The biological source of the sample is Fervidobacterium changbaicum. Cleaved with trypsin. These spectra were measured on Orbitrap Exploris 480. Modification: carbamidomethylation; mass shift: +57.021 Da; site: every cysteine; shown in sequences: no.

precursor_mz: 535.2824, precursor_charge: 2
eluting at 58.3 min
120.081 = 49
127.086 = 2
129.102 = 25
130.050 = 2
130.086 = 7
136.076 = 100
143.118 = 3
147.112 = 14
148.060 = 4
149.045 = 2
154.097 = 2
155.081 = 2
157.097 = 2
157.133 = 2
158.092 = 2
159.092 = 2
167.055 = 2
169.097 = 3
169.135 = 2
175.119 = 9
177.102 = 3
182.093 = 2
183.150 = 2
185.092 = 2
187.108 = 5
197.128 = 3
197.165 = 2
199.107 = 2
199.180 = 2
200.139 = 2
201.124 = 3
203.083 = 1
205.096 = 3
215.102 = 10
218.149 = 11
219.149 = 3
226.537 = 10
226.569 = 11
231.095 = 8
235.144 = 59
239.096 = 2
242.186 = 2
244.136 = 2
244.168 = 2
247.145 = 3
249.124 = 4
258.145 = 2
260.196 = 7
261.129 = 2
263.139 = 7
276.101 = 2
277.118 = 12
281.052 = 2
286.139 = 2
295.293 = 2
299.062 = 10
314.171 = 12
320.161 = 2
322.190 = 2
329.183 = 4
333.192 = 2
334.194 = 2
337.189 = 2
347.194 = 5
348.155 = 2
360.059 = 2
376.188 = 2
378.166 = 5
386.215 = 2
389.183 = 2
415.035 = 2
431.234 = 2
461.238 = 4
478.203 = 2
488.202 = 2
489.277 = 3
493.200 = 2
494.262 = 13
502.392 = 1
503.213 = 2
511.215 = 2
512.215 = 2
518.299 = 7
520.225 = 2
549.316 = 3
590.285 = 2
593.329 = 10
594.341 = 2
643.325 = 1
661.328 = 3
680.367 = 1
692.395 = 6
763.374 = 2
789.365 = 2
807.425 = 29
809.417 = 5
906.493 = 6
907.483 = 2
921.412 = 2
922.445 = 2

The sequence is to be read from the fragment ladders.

Precursor (2+) at m/z 535.2824: neutral mass 1068.550 Da.

The y ladder begins at 19.018 (water plus a proton) and is read from the C-terminus:
y1 147.112: +128.094 = K
y2 218.149: +71.037 = A
y3 347.194: +129.045 = E
y4 494.262: +147.068 = F
y5 593.329: +99.067 = V
y6 692.395: +99.066 = V
y7 807.425: +115.030 = D
y8 906.493: +99.068 = V
From the final y ion to the whole peptide (MH+): 163.06 = Y

We read the b series from the N-terminus, starting from a proton (1.007):
b2 263.139: +262.132 = a mass that would fit V + Y
b3 378.166: +115.027 = D

The assignment is YVDVVFEAK, and calculation gives its mass as 1068.549 Da.

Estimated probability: 0.99
Assignments: 120.08 -> immonium F, 129.10 -> y(1)-H2O, 130.09 -> y(1)-NH3, 136.08 -> immonium Y, 147.11 -> y(1), 187.11 -> int(VD-CO), 200.14 -> y(2)-H2O, 201.12 -> y(2)-NH3, 215.10 -> int(VD), 218.15 -> y(2), 219.15 -> int(VF-CO), 235.14 -> a(2), 247.15 -> int(VF), 249.12 -> int(FE-CO), 263.14 -> b(2), 277.12 -> int(FE), 314.17 -> int(VDV), 329.18 -> y(3)-H2O, 347.19 -> y(3), 348.16 -> int(FEA), 376.19 -> int(VFE), 378.17 -> b(3), 461.24 -> int(DVVF), 494.26 -> y(4), 593.33 -> y(5), 692.40 -> y(6), 807.43 -> y(7), 906.49 -> y(8)